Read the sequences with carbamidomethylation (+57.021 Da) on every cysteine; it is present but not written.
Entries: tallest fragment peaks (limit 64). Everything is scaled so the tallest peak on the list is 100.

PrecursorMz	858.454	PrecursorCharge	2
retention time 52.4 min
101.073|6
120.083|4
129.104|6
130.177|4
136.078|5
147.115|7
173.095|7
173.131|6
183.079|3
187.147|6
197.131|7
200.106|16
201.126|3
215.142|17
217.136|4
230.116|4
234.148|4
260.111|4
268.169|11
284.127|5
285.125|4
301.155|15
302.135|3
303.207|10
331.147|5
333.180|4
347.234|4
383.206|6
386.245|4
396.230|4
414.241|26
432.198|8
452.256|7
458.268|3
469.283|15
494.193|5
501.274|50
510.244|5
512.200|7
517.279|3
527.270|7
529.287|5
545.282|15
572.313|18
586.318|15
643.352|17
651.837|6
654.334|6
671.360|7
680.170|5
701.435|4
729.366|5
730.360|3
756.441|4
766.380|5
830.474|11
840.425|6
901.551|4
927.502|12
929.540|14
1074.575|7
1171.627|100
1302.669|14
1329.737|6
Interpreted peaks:
101.073 Q immonium
120.083 F immonium
129.104 y_1-H2O
147.115 y_1
173.095 internal TA
187.147 a_2
197.131 b_2-H2O
200.106 internal AQ
215.142 b_2
260.111 internal QM
268.169 b_3-H2O
301.155 internal TAQ
331.147 internal AQM
333.180 y_3
386.245 a_4
396.230 b_4-H2O
414.241 b_4
432.198 internal TAQM
501.274 y_5
527.270 b_5-H2O
529.287 internal PFGNI
545.282 b_5
572.313 y_6
586.318 y_12 2+
643.352 y_7
651.837 y_13 2+
756.441 y_8
927.502 y_10
1074.575 y_11
1171.627 y_12
1302.669 y_13
Candidates, best first: {"LTAQMPFGNIAAPAGEK": 0.99}
Molecular formula: C76H122N20O23S; Monoisotopic mass: 1714.8712 Da; Precursor neutral mass: 1714.893 Da; Residues whose order the peaks leave open: L1-T2, A3-Q4, G8-N9, P13-A14, G15-E16

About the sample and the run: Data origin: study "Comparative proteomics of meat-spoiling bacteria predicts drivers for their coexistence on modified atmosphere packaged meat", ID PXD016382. Sample conditions: material: bacterial cells; medium: meat simulation medium; time: exponential growth phase. The digestion used trypsin. Instrument = Q Exactive HF-X; fragmentation = HCD.